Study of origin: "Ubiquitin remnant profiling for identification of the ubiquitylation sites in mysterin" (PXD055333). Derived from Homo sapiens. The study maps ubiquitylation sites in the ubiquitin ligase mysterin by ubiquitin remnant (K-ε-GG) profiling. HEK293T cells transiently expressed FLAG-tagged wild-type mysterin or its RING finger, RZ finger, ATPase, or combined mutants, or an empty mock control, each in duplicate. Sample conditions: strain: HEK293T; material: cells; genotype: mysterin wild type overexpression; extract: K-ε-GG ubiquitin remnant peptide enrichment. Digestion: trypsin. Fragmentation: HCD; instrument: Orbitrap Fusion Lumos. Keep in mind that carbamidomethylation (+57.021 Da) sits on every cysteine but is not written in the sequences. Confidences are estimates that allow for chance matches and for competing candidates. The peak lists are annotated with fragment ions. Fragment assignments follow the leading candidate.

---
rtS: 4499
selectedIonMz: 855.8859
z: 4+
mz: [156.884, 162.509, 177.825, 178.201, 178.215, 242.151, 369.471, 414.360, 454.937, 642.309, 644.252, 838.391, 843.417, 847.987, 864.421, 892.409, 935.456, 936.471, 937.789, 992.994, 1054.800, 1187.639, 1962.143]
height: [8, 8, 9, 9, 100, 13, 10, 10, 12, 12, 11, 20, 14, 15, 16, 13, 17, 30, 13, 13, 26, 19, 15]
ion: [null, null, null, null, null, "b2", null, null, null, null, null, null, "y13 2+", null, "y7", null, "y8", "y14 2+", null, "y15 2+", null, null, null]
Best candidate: IQQFDDGGSDEEDIWEEK[GG]HIAFTPESQR [0.60] or something unlisted [0.40]